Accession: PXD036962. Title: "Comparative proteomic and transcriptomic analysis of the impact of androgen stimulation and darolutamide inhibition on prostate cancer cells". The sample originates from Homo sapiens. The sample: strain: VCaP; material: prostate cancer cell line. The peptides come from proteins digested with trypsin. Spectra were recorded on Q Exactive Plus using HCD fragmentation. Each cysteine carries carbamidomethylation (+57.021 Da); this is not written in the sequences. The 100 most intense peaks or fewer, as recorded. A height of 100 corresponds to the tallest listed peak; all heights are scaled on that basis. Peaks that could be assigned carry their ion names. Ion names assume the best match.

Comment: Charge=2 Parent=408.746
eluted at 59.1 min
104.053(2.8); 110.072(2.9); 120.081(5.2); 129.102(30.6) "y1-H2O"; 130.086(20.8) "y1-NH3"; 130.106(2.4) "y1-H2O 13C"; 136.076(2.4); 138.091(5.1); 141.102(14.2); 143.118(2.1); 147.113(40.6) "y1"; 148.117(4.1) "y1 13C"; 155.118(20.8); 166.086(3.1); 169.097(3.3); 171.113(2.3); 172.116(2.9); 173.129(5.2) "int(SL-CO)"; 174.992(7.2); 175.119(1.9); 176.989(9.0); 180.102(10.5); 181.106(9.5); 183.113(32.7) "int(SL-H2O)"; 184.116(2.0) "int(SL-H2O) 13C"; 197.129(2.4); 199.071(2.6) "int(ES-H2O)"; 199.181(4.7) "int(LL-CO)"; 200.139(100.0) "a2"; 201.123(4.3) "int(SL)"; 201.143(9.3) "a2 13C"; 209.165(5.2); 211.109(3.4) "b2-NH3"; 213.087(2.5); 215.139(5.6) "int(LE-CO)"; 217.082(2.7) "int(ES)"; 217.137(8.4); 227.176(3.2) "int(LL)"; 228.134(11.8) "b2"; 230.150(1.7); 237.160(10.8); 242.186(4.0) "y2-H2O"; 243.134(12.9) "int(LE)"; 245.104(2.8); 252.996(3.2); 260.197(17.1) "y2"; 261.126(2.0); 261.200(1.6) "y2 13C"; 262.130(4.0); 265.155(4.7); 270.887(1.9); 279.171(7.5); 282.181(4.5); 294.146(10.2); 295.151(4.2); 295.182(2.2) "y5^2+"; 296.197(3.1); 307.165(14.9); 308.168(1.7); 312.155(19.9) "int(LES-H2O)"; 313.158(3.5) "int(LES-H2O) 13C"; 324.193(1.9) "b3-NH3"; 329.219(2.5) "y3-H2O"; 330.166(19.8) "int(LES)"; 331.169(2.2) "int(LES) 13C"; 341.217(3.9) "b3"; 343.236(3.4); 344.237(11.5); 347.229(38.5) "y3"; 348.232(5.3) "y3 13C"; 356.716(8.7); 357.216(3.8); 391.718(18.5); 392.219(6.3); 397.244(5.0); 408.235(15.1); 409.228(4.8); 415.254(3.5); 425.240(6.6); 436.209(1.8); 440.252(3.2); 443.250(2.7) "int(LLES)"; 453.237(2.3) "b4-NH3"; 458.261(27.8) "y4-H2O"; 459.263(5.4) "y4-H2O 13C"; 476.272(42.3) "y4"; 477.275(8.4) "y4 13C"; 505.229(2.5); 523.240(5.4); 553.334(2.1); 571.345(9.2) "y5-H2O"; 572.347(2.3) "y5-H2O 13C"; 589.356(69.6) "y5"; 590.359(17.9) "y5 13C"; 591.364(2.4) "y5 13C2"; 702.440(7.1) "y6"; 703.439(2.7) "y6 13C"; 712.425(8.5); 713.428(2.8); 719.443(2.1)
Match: NLLESLK
Probability correct: 99%
Alternative assignments: none
Modified residues: none | Monoisotopic mass: 815.4753 Da | Explained intensity: 66% | Backbone bonds with an ion: 6 of 6 | Order not fixed by the main ion series: none